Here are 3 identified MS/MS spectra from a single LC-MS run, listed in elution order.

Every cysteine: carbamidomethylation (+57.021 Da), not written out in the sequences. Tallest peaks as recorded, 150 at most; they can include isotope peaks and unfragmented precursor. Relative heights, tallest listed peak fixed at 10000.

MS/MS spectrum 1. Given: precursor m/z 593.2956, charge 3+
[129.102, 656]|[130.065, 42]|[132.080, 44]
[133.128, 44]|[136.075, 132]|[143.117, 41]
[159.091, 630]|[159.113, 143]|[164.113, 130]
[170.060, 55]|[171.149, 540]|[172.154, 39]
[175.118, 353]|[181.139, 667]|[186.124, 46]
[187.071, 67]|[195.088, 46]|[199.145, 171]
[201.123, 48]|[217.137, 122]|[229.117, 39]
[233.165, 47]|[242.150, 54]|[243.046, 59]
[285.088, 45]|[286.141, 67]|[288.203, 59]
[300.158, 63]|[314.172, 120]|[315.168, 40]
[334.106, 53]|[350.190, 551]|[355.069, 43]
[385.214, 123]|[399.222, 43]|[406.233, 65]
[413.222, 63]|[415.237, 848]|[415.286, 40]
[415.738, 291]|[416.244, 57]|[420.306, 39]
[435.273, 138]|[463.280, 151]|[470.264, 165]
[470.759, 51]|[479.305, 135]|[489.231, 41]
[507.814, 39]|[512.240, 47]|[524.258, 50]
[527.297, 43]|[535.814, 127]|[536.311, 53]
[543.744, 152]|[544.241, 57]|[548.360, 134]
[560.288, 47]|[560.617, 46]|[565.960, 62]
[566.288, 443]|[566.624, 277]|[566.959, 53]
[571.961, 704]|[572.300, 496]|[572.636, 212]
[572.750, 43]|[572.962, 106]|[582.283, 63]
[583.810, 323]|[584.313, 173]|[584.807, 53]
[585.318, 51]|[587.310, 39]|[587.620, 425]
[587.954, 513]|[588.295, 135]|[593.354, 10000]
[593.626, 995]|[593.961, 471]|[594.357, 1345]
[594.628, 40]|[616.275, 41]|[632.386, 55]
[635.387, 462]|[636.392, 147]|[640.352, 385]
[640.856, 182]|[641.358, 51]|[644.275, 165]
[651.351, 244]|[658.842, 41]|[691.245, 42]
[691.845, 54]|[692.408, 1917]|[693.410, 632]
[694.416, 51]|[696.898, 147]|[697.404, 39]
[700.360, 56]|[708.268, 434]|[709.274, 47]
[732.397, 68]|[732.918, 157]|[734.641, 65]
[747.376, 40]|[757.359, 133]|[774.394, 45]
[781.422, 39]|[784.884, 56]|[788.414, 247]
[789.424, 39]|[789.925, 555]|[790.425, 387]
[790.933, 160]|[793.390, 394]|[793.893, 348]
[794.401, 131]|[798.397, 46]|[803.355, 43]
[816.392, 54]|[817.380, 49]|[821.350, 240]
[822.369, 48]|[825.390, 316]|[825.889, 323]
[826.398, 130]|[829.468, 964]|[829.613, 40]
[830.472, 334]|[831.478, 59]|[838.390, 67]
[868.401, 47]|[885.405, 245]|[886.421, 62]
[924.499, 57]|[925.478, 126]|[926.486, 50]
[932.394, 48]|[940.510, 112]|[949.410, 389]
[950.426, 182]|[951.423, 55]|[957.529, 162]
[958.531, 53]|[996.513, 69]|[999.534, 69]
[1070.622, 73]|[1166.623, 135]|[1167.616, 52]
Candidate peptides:
1. KGEM(ox)MDLQHGSLFLR, 95%
Assigned peaks: 175.118 (y1) | 186.124 (b2) | 187.071 (int(GE)) | 195.088 (int(HG)) | 201.123 (int(SL)) | 229.117 (int(DL)) | 242.150 (int(LQ)) | 288.203 (y2) | 315.168 (b3) | 334.106 (int(GEM(ox))) | 406.233 (y7-H2O++) | 415.237 (y7++) | 415.738 (y7++ M+1) | 416.244 (y7++ M+2) | 435.273 (y3) | 470.264 (y8-H2O++) | 470.759 (y8-NH3++) | 527.297 (y9-NH3++) | 535.814 (y9++) | 536.311 (y9++ M+1) | 543.744 (b9++) | 544.241 (b9++ M+1) | 548.360 (y4) | 571.961 (parent-CH4SO+++) | 572.300 (parent-CH4SO+++ M+1) | 572.636 (parent-CH4SO+++ M+2) | 587.620 (parent-NH3+++) | 587.954 (parent-NH3+++ M+1) | 635.387 (y5) | 636.392 (y5 M+1) | 644.275 (b6-CH4SO) | 658.842 (y11++) | 691.245 (b6-NH3) | 692.408 (y6) | 693.410 (y6 M+1) | 694.416 (y6 M+2) | 708.268 (b6) | 709.274 (b6 M+1) | 757.359 (b7-CH4SO) | 793.390 (b14-H2O++) | 793.893 (b14-H2O++ M+1) | 794.401 (b14-H2O++ M+2) | 816.392 (y14-H2O++) | 821.350 (b7) | 825.390 (y14++) | 825.889 (y14++ M+1) | 829.468 (y7) | 830.472 (y7 M+1) | 831.478 (y7 M+2) | 932.394 (b8-NH3) | 940.510 (y8-NH3) | 949.410 (b8) | 957.529 (y8) | 958.531 (y8 M+1) | 1070.622 (y9)

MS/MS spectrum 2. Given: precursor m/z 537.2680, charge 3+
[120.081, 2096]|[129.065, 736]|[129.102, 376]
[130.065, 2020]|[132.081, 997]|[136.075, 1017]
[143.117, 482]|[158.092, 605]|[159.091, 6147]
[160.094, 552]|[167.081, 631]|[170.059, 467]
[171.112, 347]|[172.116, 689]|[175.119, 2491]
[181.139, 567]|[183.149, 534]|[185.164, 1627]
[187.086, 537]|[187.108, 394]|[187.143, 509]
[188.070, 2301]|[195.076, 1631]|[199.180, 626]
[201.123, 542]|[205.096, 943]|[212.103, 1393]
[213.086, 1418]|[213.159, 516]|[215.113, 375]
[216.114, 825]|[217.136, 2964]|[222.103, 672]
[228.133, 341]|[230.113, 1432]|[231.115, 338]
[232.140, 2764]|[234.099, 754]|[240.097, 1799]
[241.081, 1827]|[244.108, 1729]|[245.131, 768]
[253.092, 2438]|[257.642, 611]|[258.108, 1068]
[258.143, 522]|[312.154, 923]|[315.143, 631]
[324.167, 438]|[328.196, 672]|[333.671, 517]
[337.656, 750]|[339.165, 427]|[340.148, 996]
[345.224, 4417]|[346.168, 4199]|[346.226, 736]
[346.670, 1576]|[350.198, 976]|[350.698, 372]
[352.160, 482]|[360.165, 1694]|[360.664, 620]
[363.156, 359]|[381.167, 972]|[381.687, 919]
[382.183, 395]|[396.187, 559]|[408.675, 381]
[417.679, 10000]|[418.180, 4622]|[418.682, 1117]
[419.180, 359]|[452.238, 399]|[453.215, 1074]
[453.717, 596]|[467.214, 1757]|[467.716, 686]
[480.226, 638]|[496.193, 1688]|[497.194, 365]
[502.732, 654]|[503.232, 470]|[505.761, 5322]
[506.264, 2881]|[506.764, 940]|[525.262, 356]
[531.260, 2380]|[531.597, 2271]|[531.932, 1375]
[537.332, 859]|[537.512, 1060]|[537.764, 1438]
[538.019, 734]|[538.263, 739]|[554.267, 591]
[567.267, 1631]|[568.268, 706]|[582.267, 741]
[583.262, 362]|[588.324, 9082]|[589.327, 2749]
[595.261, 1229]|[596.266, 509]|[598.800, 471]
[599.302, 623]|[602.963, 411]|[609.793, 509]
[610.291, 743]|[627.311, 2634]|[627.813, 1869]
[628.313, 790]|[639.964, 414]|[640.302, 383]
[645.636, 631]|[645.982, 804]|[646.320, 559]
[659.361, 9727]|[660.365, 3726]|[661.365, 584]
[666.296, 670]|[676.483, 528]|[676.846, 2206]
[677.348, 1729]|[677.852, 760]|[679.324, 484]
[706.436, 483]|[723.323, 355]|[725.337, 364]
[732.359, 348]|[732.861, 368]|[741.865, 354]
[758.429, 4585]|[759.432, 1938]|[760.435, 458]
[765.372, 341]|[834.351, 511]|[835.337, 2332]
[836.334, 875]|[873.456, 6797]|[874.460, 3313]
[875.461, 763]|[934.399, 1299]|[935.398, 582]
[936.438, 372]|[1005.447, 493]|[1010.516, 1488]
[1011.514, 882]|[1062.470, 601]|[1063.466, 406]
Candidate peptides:
1. QEVGWHDVAGWLGR, 99%
Assigned peaks: 129.065 (int(AG)) | 143.117 (int(VA-CO)) | 158.092 (y1-NH3) | 159.091 (imm W) | 160.094 (imm W M+1) | 171.112 (int(VA)) | 175.119 (y1) | 215.113 (y2-NH3) | 216.114 (int(GW-CO)) | 228.133 (int(VAG)) | 230.113 (a2) | 231.115 (a2 M+1) | 232.140 (y2) | 240.097 (b2-H2O) | 241.081 (b2-NH3) | 244.108 (int(GW)) | 253.092 (int(HD)) | 257.642 (y4-NH3++) | 258.108 (b2) | 315.143 (int(AGW)) | 328.196 (y3-NH3) | 339.165 (b3-H2O) | 340.148 (b3-NH3) | 345.224 (y3) | 346.226 (y3 M+1) | 352.160 (int(HDV)) | 360.165 (b6-H2O++) | 360.664 (b6-H2O++ M+1) | 381.167 (int(GWH)) | 396.187 (b4-H2O) | 417.679 (b7-H2O++) | 418.180 (b7-H2O++ M+1) | 418.682 (b7-H2O++ M+2) | 419.180 (b7-H2O++ M+3) | 467.214 (b8-H2O++) | 467.716 (b8-H2O++ M+1) | 496.193 (int(GWHD)) | 497.194 (int(GWHD) M+1) | 502.732 (b9-H2O++) | 503.232 (b9-H2O++ M+1) | 505.761 (y9++) | 506.264 (y9++ M+1) | 506.764 (y9++ M+2) | 531.260 (parent-H2O+++) | 531.597 (parent-H2O+++ M+1) | 531.932 (parent-H2O+++ M+2) | 582.267 (b5-H2O) | 588.324 (y5) | 589.327 (y5 M+1) | 598.800 (y10++) | 599.302 (y10++ M+1) | 627.311 (y11++) | 627.813 (y11++ M+1) | 628.313 (y11++ M+2) | 659.361 (y6) | 660.365 (y6 M+1) | 661.365 (y6 M+2) | 676.846 (y12++) | 677.348 (y12++ M+1) | 677.852 (y12++ M+2) | 732.359 (y13-H2O++) | 732.861 (y13-H2O++ M+1) | 758.429 (y7) | 759.432 (y7 M+1) | 760.435 (y7 M+2) | 834.351 (b7-H2O) | 835.337 (b7-NH3) | 836.334 (b7-NH3 M+1) | 873.456 (y8) | 874.460 (y8 M+1) | 875.461 (y8 M+2) | 934.399 (b8-NH3) | 935.398 (b8-NH3 M+1) | 1005.447 (b9-NH3) | 1010.516 (y9) | 1011.514 (y9 M+1) | 1062.470 (b10-NH3) | 1063.466 (b10-NH3 M+1)

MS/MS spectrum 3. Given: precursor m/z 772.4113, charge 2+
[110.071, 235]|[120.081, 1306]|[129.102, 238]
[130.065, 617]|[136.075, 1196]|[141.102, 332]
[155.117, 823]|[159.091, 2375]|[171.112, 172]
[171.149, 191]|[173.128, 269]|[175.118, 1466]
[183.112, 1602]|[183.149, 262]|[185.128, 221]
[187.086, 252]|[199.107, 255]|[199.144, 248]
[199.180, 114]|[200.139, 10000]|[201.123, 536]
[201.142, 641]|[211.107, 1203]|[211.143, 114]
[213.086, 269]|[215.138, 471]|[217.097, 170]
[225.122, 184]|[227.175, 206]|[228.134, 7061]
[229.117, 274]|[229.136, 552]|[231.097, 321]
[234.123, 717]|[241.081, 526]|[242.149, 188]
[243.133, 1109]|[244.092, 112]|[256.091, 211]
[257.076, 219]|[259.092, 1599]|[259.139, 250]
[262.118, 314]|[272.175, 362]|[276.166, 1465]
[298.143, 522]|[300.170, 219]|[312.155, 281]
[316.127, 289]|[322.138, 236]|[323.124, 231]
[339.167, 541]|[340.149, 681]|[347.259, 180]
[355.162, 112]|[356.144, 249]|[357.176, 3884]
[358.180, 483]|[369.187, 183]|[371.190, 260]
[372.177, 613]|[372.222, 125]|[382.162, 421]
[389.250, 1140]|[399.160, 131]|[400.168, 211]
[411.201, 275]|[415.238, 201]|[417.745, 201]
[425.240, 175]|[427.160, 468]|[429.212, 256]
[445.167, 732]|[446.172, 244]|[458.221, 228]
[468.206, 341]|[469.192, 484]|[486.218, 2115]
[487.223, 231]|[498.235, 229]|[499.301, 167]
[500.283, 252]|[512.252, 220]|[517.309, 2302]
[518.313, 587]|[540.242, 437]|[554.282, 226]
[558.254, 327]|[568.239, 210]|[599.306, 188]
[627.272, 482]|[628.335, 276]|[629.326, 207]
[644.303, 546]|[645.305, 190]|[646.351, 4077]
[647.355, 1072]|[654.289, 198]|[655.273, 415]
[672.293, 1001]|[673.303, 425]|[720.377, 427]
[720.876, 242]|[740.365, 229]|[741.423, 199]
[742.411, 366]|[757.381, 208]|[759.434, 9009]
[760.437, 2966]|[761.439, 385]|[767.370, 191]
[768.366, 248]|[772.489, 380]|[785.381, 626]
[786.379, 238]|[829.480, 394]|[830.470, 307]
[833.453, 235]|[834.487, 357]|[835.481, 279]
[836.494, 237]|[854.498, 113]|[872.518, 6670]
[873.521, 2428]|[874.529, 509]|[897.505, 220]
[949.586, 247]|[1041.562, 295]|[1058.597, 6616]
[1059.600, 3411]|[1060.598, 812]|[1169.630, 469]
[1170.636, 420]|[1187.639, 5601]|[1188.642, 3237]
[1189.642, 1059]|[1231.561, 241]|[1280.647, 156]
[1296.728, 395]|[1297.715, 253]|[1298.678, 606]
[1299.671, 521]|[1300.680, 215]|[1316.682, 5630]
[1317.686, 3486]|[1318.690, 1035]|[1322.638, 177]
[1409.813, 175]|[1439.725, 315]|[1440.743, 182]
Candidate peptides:
1. NLEEWILEQLTR, 99%
Assigned peaks: 159.091 (imm W) | 175.118 (y1) | 199.180 (int(IL-CO)) | 200.139 (a2) | 201.142 (a2 M+1) | 211.107 (b2-NH3) | 215.138 (int(LT)) | 225.122 (int(LE-H2O)) | 227.175 (int(IL)) | 228.134 (b2) | 229.136 (b2 M+1) | 231.097 (int(EE-CO)) | 241.081 (int(EE-H2O)) | 242.149 (int(QL)) | 243.133 (int(LE)) | 259.092 (int(EE)) | 259.139 (y2-NH3) | 272.175 (int(WI-CO)) | 276.166 (y2) | 300.170 (int(WI)) | 316.127 (int(EW)) | 339.167 (b3-H2O) | 340.149 (b3-NH3) | 357.176 (b3) | 358.180 (b3 M+1) | 371.190 (int(LEQ)) | 372.177 (int(LEE)) | 372.222 (y3-NH3) | 389.250 (y3) | 411.201 (int(EWI-H2O)) | 427.160 (int(EEW-H2O)) | 429.212 (int(EWI)) | 445.167 (int(EEW)) | 446.172 (int(EEW) M+1) | 458.221 (a4) | 468.206 (b4-H2O) | 469.192 (b4-NH3) | 486.218 (b4) | 487.223 (b4 M+1) | 499.301 (y4-H2O) | 500.283 (y4-NH3) | 517.309 (y4) | 518.313 (y4 M+1) | 558.254 (int(LEEW)) | 628.335 (y5-H2O) | 629.326 (y5-NH3) | 644.303 (a5) | 645.305 (a5 M+1) | 646.351 (y5) | 647.355 (y5 M+1) | 654.289 (b5-H2O) | 655.273 (b5-NH3) | 672.293 (b5) | 673.303 (b5 M+1) | 741.423 (y6-H2O) | 742.411 (y6-NH3) | 757.381 (a6) | 759.434 (y6) | 760.437 (y6 M+1) | 761.439 (y6 M+2) | 767.370 (b6-H2O) | 785.381 (b6) | 786.379 (b6 M+1) | 872.518 (y7) | 873.521 (y7 M+1) | 874.529 (y7 M+2) | 1041.562 (y8-NH3) | 1058.597 (y8) | 1059.600 (y8 M+1) | 1060.598 (y8 M+2) | 1169.630 (y9-H2O) | 1170.636 (y9-H2O M+1) | 1187.639 (y9) | 1188.642 (y9 M+1) | 1189.642 (y9 M+2) | 1298.678 (y10-H2O) | 1299.671 (y10-H2O M+1) | 1300.680 (y10-H2O M+2) | 1316.682 (y10) | 1317.686 (y10 M+1) | 1318.690 (y10 M+2)

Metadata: The biological source of the sample is Homo sapiens. Sample conditions: strain: HCA2-hTert; material: primary fibroblasts; genotype: ATG5 knockout; treatment: heavy SILAC labeling (13C6 Arg, 13C6 Lys); time: 4 days of labeling; medium: SILAC MEM with 15% dialyzed FBS; setting: confluent quiescent culture; fraction: 6. MS/MS fragmentation: HCD.